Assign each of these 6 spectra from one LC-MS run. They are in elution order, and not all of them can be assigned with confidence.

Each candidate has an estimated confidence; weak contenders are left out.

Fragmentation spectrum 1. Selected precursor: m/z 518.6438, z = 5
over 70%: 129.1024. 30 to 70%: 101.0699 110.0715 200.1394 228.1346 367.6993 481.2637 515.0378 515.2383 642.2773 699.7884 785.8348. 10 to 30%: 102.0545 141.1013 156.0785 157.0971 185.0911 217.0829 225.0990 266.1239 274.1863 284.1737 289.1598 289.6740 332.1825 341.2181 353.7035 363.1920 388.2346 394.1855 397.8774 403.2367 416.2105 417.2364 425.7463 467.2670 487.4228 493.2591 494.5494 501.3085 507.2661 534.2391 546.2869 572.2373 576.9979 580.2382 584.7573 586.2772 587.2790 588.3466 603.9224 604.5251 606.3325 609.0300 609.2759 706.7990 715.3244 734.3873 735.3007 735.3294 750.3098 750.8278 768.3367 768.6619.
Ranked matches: {"AGVLQGHAVQETDDTSHQEAAC[+57.0215]HK": 0.99}
Interpreted peaks: 284.1737 y2, 515.2383 y4, 586.2772 y5, 715.3244 y6, 534.2391 y9(2+), 584.7573 y10(2+), 642.2773 y11(2+), 699.7884 y12(2+), 750.3098 y13(2+), 228.1346 b3, 341.2181 b4, 332.1825 b7(2+), 734.3873 b8, 367.6993 b8(2+), 417.2364 b9(2+), 481.2637 b10(2+), 129.1024 y1-H2O, 101.0699 a2, 200.1394 a3, 515.0378 precursor-H2O(5+), 157.0971 internal GV, 217.0829 internal TD, 225.0990 internal SH, 266.1239 internal HQ, 394.1855 internal QGHA, 102.0545 imm E, 110.0715 imm H

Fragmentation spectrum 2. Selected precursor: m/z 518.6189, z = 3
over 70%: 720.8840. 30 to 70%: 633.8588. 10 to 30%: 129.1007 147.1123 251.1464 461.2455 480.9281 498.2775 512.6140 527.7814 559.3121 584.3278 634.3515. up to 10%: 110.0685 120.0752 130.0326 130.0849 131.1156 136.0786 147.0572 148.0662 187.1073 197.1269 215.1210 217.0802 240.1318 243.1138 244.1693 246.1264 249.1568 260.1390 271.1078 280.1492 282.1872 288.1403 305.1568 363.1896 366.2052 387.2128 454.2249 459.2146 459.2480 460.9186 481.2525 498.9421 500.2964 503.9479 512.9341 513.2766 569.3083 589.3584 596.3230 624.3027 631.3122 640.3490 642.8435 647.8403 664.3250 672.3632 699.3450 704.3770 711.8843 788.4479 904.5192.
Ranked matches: {"LC[+71.0371]VLHEKTPVSEK": 0.90}
Interpreted peaks: 147.1123 y1, 363.1896 y3, 559.3121 y5, 788.4479 y7, 459.2480 y8(2+), 527.7814 y9(2+), 584.3278 y10(2+), 633.8588 y11(2+), 720.8840 y12(2+), 480.9281 y12(3+), 288.1403 b2, 387.2128 b3, 500.2964 b4, 498.2775 b8(2+), 596.3230 b10(2+), 704.3770 b12(2+), 130.0849 y1-NH3, 711.8843 y12-H2O(2+), 260.1390 a2, 512.6140 precursor-H2O(3+), 512.9341 precursor-NH3(3+), 187.1073 internal VS, 110.0685 imm H

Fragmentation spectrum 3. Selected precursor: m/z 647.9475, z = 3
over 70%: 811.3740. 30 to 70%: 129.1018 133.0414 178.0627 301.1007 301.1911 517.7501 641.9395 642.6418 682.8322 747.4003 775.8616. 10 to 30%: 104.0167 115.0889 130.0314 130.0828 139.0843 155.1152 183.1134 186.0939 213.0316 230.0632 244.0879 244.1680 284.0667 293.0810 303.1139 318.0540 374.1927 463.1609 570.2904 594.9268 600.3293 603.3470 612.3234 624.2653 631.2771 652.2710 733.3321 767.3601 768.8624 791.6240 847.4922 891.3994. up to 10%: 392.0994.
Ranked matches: not identified

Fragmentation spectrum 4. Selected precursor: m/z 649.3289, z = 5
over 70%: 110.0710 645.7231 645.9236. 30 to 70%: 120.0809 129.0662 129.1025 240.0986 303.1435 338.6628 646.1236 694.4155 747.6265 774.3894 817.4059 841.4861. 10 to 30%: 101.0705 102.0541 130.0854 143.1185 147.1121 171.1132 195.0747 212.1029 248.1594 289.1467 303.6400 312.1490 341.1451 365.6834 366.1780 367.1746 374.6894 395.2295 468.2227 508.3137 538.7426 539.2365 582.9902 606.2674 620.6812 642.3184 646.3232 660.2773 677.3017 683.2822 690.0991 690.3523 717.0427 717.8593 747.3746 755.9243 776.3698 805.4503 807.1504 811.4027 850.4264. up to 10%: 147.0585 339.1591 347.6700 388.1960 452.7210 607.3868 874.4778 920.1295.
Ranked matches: unassigned

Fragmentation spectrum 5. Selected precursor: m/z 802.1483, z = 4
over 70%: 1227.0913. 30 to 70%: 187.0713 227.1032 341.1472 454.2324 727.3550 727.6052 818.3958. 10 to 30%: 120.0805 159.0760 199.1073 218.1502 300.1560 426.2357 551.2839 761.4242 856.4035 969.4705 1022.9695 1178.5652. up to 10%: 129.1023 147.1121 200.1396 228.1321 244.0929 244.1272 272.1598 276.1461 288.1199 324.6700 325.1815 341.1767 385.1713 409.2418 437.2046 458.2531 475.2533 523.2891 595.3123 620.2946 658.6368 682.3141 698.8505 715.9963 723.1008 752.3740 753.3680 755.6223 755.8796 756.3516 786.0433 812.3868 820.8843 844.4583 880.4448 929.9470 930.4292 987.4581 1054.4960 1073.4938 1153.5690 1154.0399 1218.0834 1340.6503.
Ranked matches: {"DAIPENLPPLTADFAEDKDVC[+71.0371]KNYQEAK": 0.90}
Interpreted peaks: 147.1121 y1, 218.1502 y2, 475.2533 y4, 880.4448 y7, 1054.4960 y8, 1153.5690 y9, 698.8505 y11(2+), 820.8843 y13(2+), 856.4035 y14(2+), 929.9470 y15(2+), 620.2946 y15(3+), 987.4581 y16(2+), 658.6368 y16(3+), 1022.9695 y17(2+), 682.3141 y17(3+), 1073.4938 y18(2+), 715.9963 y18(3+), 1178.5652 y20(2+), 786.0433 y20(3+), 1227.0913 y21(2+), 818.3958 y21(3+), 1340.6503 y23(2+), 727.3550 y25(4+), 755.6223 y26(4+), 187.0713 b2, 300.1560 b3, 969.4705 b18(2+), 129.1023 y1-H2O, 200.1396 y2-H2O, 1218.0834 y21-H2O(2+), 159.0760 a2, 272.1598 a3, 199.1073 internal PE-CO, 227.1032 internal PE, 244.0929 internal EN, 244.1272 internal DK, 288.1199 internal TAD, 341.1472 internal PEN, 454.2324 internal IPEN, 551.2839 internal PENLP, 595.3123 internal PPLTAD, 120.0805 imm F, 727.6052 y25(4+) M+1, 755.8796 y26(4+) M+1

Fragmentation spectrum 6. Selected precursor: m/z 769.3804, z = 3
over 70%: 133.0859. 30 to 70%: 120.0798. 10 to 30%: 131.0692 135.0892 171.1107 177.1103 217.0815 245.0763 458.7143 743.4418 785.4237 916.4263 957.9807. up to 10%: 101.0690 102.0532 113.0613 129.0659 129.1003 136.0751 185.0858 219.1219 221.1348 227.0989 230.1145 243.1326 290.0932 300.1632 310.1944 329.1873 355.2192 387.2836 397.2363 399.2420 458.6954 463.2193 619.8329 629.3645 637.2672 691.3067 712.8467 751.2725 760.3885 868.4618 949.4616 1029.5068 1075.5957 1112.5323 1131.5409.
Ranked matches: {"DEFPFALEVQTLPQTC[+71.0371]DGPK": 0.35, "something unlisted": 0.65}
Interpreted peaks: 691.3067 y6, 916.4263 y8, 458.7143 y8(2+), 1029.5068 y9, 957.9807 y17(2+), 245.0763 b2, 1112.5323 y10-H2O, 949.4616 y17-NH3(2+), 217.0815 a2, 120.0798 imm F

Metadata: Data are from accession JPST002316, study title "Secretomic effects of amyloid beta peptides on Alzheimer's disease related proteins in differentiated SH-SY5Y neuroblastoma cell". The sample analysed here came from Homo sapiens. Sample conditions: strain: SH-SY5Y; material: culture medium (secretome); differentiation: retinoic acid and BDNF; dose: 100 µg/mL; medium: DMEM with 10% FBS; method: nanoLC ZenoTOF 7600 DDA. Proteins were proteolysed with trypsin. MS/MS fragmentation: HCD.